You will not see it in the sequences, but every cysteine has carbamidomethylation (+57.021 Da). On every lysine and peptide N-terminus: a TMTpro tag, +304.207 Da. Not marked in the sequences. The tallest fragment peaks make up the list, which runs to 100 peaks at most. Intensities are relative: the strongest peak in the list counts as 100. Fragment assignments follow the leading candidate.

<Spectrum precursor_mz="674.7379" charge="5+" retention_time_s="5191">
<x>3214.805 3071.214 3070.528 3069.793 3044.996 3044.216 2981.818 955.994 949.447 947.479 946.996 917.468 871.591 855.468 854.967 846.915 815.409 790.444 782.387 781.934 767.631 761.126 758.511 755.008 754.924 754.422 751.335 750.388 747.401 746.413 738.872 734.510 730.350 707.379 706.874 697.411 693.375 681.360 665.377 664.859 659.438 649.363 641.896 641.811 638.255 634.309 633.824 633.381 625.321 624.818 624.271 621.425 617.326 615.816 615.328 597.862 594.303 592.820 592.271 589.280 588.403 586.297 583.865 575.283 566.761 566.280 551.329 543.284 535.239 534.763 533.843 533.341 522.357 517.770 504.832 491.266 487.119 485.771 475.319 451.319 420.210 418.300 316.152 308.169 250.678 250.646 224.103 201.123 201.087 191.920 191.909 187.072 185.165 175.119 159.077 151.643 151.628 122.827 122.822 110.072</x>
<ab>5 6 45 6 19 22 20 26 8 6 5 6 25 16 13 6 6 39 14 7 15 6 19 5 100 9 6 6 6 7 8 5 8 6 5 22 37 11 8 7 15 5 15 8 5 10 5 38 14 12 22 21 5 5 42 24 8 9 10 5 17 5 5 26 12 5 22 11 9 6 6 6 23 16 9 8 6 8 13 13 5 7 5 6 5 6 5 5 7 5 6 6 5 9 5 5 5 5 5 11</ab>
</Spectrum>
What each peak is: 175.119: y1 +R | 615.328: y5 | 308.169: y5^2 | 566.761: y9^2 | 624.271: y10^2 +D | 730.350: y12^2 +LV | 418.300: b1 +L | 475.319: b2 +G | 588.403: b3 +I | 659.438: b4 +A | 758.511: b5 +V | 871.591: b6 +I | 504.832: b7^2 +H | 533.341: b8^2 +G | 597.862: b9^2 +E | 633.381: b10^2 +A | 697.411: b11^2 +Q | 754.924: b12^2 +D | 790.444: b13^2 +A | 854.967: b14^2 +E | 955.994: b16^2 +SD | 551.329: y5-64 | 517.770: y9-98^2 | 534.763: y9-64^2 | 575.283: y10-98^2 | 592.271: y10-64^2 | 624.818: y11-98^2 | 681.360: y12-98^2 | 738.872: y13-98^2 | 782.387: y14-98^2 | 846.915: y15-98^2 | 746.413: b12-17^2 | 781.934: b13-17^2 | 946.996: b16-18^2 | 947.479: b16-17^2 | 159.077: int. GE-28 | 187.072: int. GE | 201.087: int. EA | 316.152: int. SDL | 110.072: Imm-H | 533.843: b8^2 M+1 | 625.321: y11-98^2 M+1 | 855.468: b14^2 M+1
Peptide: LGIAVIHGEAQDAESDLVDGRHS[+79.9663]PPM[+15.9949]VR
Conf.: 99%
PTMs: phosphorylation on S23 and oxidation on M26 | Theoretical neutral mass: 3368.6509 Da | Share of listed intensity explained: 57% | Backbone bonds with an ion: 19 of 27 | Source protein: Phosphoribosyl pyrophosphate synthase-associated protein 2 (Prpsap2, Q8R574) | Protein positions: 205-232 | Species: Mus musculus | Residues whose order the peaks leave open: S15-D16, L17-V18, G20-S23, P24-V27

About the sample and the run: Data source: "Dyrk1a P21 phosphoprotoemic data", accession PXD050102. The sample material stems from Mus musculus. Enzyme: trypsin. The instrument in this experiment was Orbitrap Fusion; ions were fragmented by HCD.